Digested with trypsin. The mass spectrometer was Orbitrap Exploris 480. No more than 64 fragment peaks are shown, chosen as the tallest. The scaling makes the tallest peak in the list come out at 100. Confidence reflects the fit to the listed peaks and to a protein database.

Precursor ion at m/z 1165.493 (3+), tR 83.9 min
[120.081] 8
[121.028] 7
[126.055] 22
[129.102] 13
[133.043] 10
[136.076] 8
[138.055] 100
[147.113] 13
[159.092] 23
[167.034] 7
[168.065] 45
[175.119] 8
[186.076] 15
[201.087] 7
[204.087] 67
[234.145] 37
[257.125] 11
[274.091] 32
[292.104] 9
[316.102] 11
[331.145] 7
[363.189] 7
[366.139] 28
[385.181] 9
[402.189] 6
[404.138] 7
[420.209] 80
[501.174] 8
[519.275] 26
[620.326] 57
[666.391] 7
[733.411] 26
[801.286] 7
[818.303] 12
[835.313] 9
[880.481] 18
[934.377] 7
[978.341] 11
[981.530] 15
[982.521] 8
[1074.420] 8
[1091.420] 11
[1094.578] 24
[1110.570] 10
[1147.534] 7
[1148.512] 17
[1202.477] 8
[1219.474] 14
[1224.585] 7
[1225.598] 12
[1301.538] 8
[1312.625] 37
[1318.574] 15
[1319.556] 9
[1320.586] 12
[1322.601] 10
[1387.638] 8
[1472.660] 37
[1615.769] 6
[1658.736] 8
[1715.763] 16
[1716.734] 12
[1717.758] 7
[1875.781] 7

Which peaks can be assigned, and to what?
- y1, 147.113
- y2, 234.145
- y3, 363.189
- y4, 420.209
- y5, 519.275
- y6, 620.326
- y7, 733.411
- y8, 880.481
- y9, 981.530
- y10, 1110.570
- y11, 1225.598
- y12, 1312.625
- y13, 1472.660
- y14, 1658.736
- y15, 1715.763
- y16, 1875.781
- b3, 257.125
- b4, 385.181
- b8, 818.303
- b9, 978.341
- b10, 1091.420
- b11, 1219.474
- y1-18, 129.102
- b8-17, 801.286
- b12-17, 1301.538
- AE internal, 201.087
- C(cam)GW internal, 404.138
- imm. F, 120.081
- imm. C(cam), 133.043
- imm. W, 159.092

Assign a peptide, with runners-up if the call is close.
1. ANAQSC(cam)GEC(cam)IQVAETC(cam)GWC(cam)SDETFLTVGESK (secure, 99%)

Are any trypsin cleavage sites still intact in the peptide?
No missed cleavages.